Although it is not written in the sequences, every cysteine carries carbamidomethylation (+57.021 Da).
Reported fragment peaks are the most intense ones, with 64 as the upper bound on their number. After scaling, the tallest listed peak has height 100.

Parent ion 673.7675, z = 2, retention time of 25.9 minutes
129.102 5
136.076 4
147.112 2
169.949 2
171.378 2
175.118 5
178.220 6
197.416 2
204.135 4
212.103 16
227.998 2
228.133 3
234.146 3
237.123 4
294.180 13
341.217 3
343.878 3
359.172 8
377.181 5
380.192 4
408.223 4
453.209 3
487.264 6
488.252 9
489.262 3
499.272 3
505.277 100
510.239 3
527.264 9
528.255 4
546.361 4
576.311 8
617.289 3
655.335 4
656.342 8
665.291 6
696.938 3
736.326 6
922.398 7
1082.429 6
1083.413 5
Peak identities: 175.12 (y1) | 453.21 (y3) | 665.29 (y5) | 736.33 (y6) | 922.40 (y8) | 1082.43 (y9) | 237.12 (a2) | 136.08 (imm(Y))
Top candidate: YTCGEAPDYDR
Match confidence: 0.90
Formula: C56H79N15O22S
Theoretical neutral mass: 1345.5245 Da
Error: -3.0 ppm
Bonds covered: 6 of 10
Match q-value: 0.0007
Protein match: Glutathione S-transferase Mu 3 (GSTM3, P21266)
Residues: 37-47
Protein's organism: Homo sapiens
Neutral mass: 1345.520 Da
Order taken from the database: Y1-T2, G4-E5, P7-D8, Y9-D10

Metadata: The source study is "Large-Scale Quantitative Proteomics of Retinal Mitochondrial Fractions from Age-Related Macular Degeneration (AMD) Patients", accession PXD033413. The sample material stems from Homo sapiens. RPE pellets freeze/thawed, differential centrifugation to organelle-enriched fraction; surfactant cocktail extraction, precipitation, on-pellet tryptic digestion; nano-LC (65 cm C18, 180 min) Orbitrap Fusion Lumos DDA, HCD, 240k MS1 (IonStar label-free). Sample conditions: material: retinal pigment epithelium, organelle-enriched fraction; clinical group: no AMD (Minnesota Grading System stage 1). The protease used was trypsin. Analysis was carried out on Orbitrap Fusion Lumos.